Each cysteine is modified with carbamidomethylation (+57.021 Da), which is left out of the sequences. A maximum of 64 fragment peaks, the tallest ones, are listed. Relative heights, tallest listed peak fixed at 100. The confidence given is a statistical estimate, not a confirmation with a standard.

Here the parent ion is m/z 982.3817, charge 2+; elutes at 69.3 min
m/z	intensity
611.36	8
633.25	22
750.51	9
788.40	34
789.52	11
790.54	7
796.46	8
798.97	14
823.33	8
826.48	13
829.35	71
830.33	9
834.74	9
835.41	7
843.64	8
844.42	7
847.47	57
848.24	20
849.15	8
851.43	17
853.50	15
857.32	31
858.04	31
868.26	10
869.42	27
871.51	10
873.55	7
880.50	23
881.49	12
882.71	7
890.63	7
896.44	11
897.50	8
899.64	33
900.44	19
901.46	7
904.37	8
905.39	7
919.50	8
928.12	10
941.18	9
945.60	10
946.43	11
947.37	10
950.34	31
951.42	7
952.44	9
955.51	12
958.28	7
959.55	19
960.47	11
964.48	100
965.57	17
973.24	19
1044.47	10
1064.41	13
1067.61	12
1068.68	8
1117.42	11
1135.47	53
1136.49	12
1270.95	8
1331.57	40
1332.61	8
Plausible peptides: {"IMVSDQDDCAPVGCSM[Oxidation]Y": "very likely, 90%"}
Molecular formula: C78H122N20O31S4
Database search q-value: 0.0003
Protein match: Pro-epidermal growth factor (EGF, P01133)
Taxon: Homo sapiens
Neutral mass: 1962.749 Da
Cleavage: one end was not made by the enzyme
Order taken from the database: I1-D8, P11-V12, G13-Y17
Matched peaks: 633.25 y(5); 829.35 y(7); 830.33 y(7) 13C; 904.37 b(8); 1064.41 b(9); 1117.42 b(10)-H2O; 1135.47 b(10); 1136.49 b(10) 13C; 1331.57 b(12); 1332.61 b(12) 13C

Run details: organism=Homo sapiens. Recorded for this sample: method: Orbitrap Fusion Lumos, chymotrypsin digest, CID. Cleaved with chymotrypsin. Fragmentation = CID. Fragment m/z values are accurate only to about 0.5.